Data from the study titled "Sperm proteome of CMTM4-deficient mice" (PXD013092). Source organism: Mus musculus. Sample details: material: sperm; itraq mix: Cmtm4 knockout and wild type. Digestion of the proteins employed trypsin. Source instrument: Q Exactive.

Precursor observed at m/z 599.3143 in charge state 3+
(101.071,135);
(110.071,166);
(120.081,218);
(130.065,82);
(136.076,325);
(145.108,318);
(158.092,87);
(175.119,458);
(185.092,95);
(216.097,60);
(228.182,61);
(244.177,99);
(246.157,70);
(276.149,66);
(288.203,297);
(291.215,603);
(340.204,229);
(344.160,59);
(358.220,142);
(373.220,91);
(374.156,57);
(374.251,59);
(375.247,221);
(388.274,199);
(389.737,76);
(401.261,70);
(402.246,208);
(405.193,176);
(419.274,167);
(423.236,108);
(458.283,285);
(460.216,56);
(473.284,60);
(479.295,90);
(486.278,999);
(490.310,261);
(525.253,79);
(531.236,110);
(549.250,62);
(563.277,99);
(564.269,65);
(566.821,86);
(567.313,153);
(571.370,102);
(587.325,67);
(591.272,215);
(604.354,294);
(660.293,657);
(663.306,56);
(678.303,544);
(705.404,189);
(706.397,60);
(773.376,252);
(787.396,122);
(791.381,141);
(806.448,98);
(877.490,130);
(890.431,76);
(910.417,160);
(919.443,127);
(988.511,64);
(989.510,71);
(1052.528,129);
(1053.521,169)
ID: (+144.10)-MEWSIQATTNAQK(+144.10), probability 99%
PTMs: an iTRAQ 4-plex tag on the N-terminus and an iTRAQ 4-plex tag on K13 | Theoretical neutral mass: 1794.9178 Da | Mass error: +1.8 ppm | Matched intensity: 45% | Bonds covered: 12 of 12 | Source protein: Cysteine-rich secretory protein 2 (Crisp2, P16563) | Order taken from the database: none
Ion assignments: b4-18 at 660.293 | y1 at 291.215 | b4 at 678.303 | tag ion at 145.108 | y4 at 604.354 | y3 at 490.310 | b5-18 at 773.376 | b3 at 591.272 | y2-17 at 402.246 | y5 at 705.404 | b2 at 405.193 | y2 at 419.274 | b5 at 791.381 | immonium Q at 101.071 | y7 at 877.490 | b6 at 919.443 | a3 at 563.277 | y6 at 806.448 | y8-17+i at 989.510 | y2-18 at 401.261 | y4-17 at 587.325 | b1 at 276.149 | y8-17 at 988.511 | y3-17 at 473.284